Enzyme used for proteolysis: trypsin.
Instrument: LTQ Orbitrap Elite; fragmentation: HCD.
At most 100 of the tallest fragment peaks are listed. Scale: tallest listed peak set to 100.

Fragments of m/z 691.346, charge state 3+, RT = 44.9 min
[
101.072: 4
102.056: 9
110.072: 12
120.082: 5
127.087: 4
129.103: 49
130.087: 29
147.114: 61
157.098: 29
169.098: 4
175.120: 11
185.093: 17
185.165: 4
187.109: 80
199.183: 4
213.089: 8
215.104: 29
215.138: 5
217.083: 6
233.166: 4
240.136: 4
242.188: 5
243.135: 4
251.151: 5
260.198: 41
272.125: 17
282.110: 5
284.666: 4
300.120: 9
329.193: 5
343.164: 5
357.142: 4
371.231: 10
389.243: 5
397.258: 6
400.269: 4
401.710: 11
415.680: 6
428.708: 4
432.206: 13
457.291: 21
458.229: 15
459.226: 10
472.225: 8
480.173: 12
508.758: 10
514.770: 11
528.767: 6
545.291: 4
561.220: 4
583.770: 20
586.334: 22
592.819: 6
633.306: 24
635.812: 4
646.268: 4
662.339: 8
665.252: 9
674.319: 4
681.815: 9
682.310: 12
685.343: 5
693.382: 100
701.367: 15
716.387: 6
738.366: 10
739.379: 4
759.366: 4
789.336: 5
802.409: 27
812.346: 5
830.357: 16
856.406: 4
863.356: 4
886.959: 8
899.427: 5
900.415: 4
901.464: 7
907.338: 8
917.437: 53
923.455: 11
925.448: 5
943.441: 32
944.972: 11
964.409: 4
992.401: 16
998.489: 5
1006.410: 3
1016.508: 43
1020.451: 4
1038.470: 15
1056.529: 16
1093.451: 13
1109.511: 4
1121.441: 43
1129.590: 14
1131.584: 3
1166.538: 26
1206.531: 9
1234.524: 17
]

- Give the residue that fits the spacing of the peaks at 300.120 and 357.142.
  The two peaks differ by 57.022; this matches glycine (G), residue mass 57.021.

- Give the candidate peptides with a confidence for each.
  SPDGSEKEIIVDTDEGPRK [0.99]

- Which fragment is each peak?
  - 102.056: imm. E
- 129.103: y1-H2O
- 130.087: y1-NH3
- 147.114: y1
- 157.098: a2
- 185.093: b2
- 272.125: a3
- 282.110: b3-H2O
- 284.666: y5-H2O^2
- 300.120: b3
- 357.142: b4
- 371.231: internal KEI
- 400.269: y3
- 401.710: y7^2
- 415.680: b8^2
- 457.291: y4
- 459.226: y8^2
- 472.225: b9^2
- 508.758: y9^2
- 528.767: b10^2
- 586.334: y5
- 635.812: b12^2
- 662.339: y18^3
- 685.343: precursor-H2O^3
- 701.367: y6
- 802.409: y7
- 812.346: b8-H2O
- 830.357: b8
- 886.959: y16^2
- 899.427: y8-H2O
- 900.415: y8-NH3
- 917.437: y8
- 943.441: b9
- 998.489: y9-H2O
- 1016.508: y9
- 1056.529: b10
- 1129.590: y10